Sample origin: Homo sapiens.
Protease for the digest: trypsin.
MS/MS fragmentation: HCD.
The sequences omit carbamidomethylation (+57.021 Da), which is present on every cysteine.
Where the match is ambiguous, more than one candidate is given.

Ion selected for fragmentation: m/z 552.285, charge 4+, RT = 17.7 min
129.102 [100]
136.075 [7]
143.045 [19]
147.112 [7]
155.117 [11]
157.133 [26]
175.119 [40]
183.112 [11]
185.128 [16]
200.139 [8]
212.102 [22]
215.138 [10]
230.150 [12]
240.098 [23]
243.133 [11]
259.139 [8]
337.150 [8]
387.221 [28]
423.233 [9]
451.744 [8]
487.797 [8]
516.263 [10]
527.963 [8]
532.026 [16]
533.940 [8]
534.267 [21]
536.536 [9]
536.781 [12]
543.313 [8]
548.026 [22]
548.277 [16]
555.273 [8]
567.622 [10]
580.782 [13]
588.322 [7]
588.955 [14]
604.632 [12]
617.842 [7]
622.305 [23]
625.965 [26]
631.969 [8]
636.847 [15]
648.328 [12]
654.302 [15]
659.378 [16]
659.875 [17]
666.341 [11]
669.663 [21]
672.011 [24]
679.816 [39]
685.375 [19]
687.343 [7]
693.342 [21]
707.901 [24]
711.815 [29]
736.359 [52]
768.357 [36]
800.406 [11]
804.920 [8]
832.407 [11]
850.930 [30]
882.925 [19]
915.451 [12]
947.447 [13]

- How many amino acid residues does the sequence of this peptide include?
  It has 18 residues.

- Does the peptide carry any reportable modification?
  Yes. The peptide carries the following: oxidation on M9.

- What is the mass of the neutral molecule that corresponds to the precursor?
  Mass (neutral) 2205.111 Da, computed as (m/z − 1.00728) × 4.

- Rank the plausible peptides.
  KALETKLDM(ox)EEEERNKAR [very high, 99%]

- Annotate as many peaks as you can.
  175.119 -> y1+, 183.112 -> b2-NH3+, 200.139 -> b2+, 387.221 -> y6++, 451.744 -> y7++, 516.263 -> y8++, 543.313 -> b5+, 548.026 -> prec-NH3++++, 548.277 -> prec-NH3++++ isotope, 555.273 -> y13+++, 580.782 -> y9++, 588.955 -> y14+++, 622.305 -> y10-CH4SO++, 631.969 -> y15+++, 654.302 -> y10++, 669.663 -> y16+++, 679.816 -> y11-CH4SO++, 693.342 -> y17+++, 711.815 -> y11++, 736.359 -> y12-CH4SO++, 768.357 -> y12++, 800.406 -> y13-CH4SO++, 832.407 -> y13++, 850.930 -> y14-CH4SO++, 882.925 -> y14++, 915.451 -> y15-CH4SO++, 947.447 -> y15++

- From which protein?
  Kinesin-like protein KIF3A (KIF3A, Q9Y496), residues 431 to 448.

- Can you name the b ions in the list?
  b2 and b5.

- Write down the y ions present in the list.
  y1, y6, y7, y8, y9, y10, y11, y12, y13, y14, y15, y16 and y17.

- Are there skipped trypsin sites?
  The count is 4, after K1, K6, R14 and K16.